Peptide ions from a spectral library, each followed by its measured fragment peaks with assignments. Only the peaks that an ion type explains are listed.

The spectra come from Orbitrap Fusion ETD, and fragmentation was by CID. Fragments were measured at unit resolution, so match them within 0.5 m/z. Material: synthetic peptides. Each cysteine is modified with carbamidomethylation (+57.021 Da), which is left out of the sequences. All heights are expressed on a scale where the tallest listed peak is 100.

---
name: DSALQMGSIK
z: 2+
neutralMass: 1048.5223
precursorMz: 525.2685
mz_values: [175.0,185.0,203.0,243.1,256.0,260.1,274.0,347.2,359.1,369.1,370.2,387.1,404.2,405.2,424.3,467.8,515.3,516.4,535.2,536.2,628.2,645.3,646.3,647.3,663.3,664.3,685.3,686.2,703.3,704.2,772.2,776.4,777.4,790.3,791.3,847.4,848.4,885.3,903.3,904.3]
intensity_values: [5,12,8,3,33,5,28,19,10,8,1,40,30,4,23,5,21,86,51,11,4,3,18,5,100,22,2,3,13,2,2,57,14,11,1,32,9,10,10,3]
ion: ["a2","b2-18","b2","y2-17","b3-18","y2","b3","y3","a4","b4-18","b4-18+i","b4","y4","y4+i","y8^2","y9^2","b5","precursor-18^2","y5","y5+i","b6-18","y6-18","b6","b6+i","y6","y6+i","b7-18","b7-17","b7","b7+i","b8-18","y7","y7+i","b8","b8+i","y8","y8+i","b9-18","b9","b9+i"]
ID confidence: 0.99

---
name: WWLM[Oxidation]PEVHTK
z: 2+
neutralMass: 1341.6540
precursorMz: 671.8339
mz_values: [345.1,373.1,374.1,385.1,484.3,486.2,578.9,613.3,616.2,633.2,634.2,663.1,663.7,692.3,710.3,711.3,857.3,858.3,952.4,958.4,970.4,971.4,1095.5]
intensity_values: [15,28,7,9,5,17,10,3,15,31,14,100,35,5,69,34,23,16,6,5,54,38,4]
ion: ["a2","b2","b2+i","y3","y4","b3","y9^2","y5","b4-17","b4","b4+i","precursor-18^2","precursor-17^2","y6-18","y6","y6+i","y7","y7+i","y8-18","b7","y8","y8+i","b8"]
ID confidence: 0.99

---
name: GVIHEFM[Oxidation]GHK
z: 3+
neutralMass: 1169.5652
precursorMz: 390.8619
mz_values: [129.1,157.0,318.2,338.9,371.9,384.9,451.4,498.7,507.9,512.8,536.2,764.2,765.3]
intensity_values: [11,5,4,9,4,3,18,12,100,2,2,3,1]
ion: ["a2 or y1-18","b2","y5^2","y8^3","y9^3","precursor-18^3","y7^2","y8-18^2","y8^2","b9^2","b5","y6","y6+i"]
ID confidence: 0.99